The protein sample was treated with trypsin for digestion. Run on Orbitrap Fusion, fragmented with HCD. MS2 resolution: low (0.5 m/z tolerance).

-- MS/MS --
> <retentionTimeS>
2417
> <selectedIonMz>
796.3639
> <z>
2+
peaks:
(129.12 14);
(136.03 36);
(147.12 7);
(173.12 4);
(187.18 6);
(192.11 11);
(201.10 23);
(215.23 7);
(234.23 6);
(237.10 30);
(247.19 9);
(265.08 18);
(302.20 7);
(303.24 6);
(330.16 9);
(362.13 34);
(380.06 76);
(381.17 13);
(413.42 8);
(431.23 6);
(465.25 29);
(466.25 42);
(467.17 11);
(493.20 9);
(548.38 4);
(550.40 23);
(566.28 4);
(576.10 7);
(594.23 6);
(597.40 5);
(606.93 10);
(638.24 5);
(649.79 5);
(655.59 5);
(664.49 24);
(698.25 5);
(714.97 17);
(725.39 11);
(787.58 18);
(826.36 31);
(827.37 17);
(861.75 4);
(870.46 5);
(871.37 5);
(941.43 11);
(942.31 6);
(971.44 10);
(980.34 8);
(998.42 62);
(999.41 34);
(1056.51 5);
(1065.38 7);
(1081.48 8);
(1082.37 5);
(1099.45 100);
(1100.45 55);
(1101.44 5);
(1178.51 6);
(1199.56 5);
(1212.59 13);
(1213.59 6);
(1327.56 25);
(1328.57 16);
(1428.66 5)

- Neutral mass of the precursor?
  1590.713 Da, from (m/z − 1.00728) × 2.

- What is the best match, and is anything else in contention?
  YTDITGDTSGDYRK (prob. 99%)

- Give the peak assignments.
  147.12 -> y1, 466.25 -> y3, 638.24 -> y5, 725.39 -> y6, 826.36 -> y7, 941.43 -> y8, 998.42 -> y9, 1099.45 -> y10, 550.40 -> y10++, 1212.59 -> y11, 606.93 -> y11++, 1327.56 -> y12, 664.49 -> y12++, 1428.66 -> y13, 714.97 -> y13++, 265.08 -> b2, 380.06 -> b3, 493.20 -> b4, 594.23 -> b5, 129.12 -> y1-H2O, 980.34 -> y9-H2O, 1081.48 -> y10-H2O, 247.19 -> b2-H2O, 362.13 -> b3-H2O, 576.10 -> b5-H2O, 237.10 -> a2, 465.25 -> a4, 566.28 -> a5, 787.58 -> p-H2O++, 381.17 -> b3 isotope, 467.17 -> y3 isotope, 827.37 -> y7 isotope, 942.31 -> y8 isotope, 999.41 -> y9 isotope, 1100.45 -> y10 isotope, 1213.59 -> y11 isotope, 1328.57 -> y12 isotope